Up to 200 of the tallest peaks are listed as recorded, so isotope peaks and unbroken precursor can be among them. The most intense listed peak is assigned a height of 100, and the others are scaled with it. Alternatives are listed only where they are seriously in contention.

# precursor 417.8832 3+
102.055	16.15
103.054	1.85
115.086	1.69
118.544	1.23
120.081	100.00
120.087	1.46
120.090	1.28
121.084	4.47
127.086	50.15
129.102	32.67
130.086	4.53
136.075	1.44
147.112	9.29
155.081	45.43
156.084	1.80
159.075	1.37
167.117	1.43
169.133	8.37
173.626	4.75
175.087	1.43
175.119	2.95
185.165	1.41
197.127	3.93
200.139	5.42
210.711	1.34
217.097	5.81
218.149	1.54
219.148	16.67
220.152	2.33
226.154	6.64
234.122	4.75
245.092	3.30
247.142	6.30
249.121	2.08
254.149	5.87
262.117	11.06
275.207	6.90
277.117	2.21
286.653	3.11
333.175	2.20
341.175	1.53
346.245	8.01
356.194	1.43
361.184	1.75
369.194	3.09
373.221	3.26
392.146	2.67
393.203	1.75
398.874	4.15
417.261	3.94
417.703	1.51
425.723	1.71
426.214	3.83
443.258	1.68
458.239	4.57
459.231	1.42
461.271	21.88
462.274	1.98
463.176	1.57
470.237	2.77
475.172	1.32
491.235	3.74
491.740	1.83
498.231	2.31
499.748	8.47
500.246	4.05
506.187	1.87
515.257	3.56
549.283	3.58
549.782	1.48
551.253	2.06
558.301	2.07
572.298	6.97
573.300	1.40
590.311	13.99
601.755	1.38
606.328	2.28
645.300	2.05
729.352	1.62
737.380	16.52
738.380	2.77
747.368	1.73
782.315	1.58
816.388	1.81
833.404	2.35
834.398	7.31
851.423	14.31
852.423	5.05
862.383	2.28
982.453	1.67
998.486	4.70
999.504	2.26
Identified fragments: Imm-E = 102.055, Imm-F = 120.081, Imm-F iso1 = 121.084, a2 = 127.086, y1-H2O = 129.102, y1-NH3 = 130.086, y1 = 147.112, b2 = 155.081, b2 iso1 = 156.084, internal-PV-CO = 169.133, y3²⁺ = 173.626, internal-PV = 197.127, internal-AK = 200.139, internal-VF-CO = 219.148, internal-VF-CO iso1 = 220.152, a3 = 226.154, internal-FN-CO = 234.122, internal-VF = 247.142, internal-FE-CO = 249.121, b3 = 254.149, internal-FN = 262.117, y2 = 275.207, internal-FE = 277.117, y5-H2O²⁺ = 286.653, y3 = 346.245, internal-VFN = 361.184, y6²⁺ = 369.194, internal-FED = 392.146, y10³⁺ = 398.874, y7²⁺ = 426.214, y4-H2O = 443.258, internal-PVFN = 458.239, y4 = 461.271, y4 iso1 = 462.274, y8-NH3²⁺ = 491.235, y8-NH3²⁺ iso1 = 491.740, b5-NH3 = 498.231, y8²⁺ = 499.748, y8²⁺ iso1 = 500.246, internal-NFED = 506.187, b5 = 515.257, y9²⁺ = 549.283, y9²⁺ iso1 = 549.782, y5-H2O = 572.298, y5-H2O iso1 = 573.300, y5 = 590.311, b6-NH3 = 645.300, y6 = 737.380, y6 iso1 = 738.380, y7-NH3 = 834.398, y7 = 851.423, y7 iso1 = 852.423, y8 = 998.486
Leading candidate: GPVFNFEDAKK (99%)
Modifications: none
Chemical formula: C58H86N14O17
Theoretical neutral mass: 1250.6295 Da
Precursor error: -1.4 ppm
Matched intensity: 87%
Bonds covered: 10 of 10
Protein's organism: Marchantia polymorpha
Observed mass: 1250.628 Da

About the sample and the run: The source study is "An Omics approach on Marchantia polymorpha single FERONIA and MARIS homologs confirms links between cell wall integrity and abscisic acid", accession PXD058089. The sample is from Marchantia polymorpha. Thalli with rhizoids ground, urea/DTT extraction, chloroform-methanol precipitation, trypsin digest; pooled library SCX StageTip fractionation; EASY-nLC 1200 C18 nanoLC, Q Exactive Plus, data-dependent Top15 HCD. Proteins were proteolysed with trypsin. Acquired on Q Exactive Plus with HCD.